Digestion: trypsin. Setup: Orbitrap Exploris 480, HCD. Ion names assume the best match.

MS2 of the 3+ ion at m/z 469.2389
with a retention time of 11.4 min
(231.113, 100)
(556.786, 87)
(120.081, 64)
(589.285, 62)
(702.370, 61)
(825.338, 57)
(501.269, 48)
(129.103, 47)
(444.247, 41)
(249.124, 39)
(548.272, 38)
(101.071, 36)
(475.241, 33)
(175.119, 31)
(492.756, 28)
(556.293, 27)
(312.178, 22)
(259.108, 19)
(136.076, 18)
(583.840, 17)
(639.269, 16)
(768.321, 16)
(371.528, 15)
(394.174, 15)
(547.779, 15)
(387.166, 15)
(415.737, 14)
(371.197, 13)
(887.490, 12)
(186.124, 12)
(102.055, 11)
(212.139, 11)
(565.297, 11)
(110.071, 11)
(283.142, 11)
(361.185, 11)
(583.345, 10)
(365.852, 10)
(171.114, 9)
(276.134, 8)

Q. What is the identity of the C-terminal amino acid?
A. Residue: arginine (R).

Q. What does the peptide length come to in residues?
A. Residues: 11.

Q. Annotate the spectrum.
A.
556.786	y(9)-17^2+
120.081	immonium F
589.285	y(4)
702.370	y(5)
501.269	y(8)^2+
444.247	y(7)^2+
249.124	a(2)
101.071	immonium Q
475.241	y(3)
175.119	y(1)
492.756	y(8)-17^2+
312.178	y(2)
259.108	b(2)-18
136.076	immonium Y
387.166	b(3)-18
415.737	y(6)^2+
887.490	y(7)
186.124	internal-GK
102.055	a(1)
565.297	y(9)^2+
110.071	immonium H
276.134	internal-FQ

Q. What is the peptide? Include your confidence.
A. EFQNGKLNYHR (confident)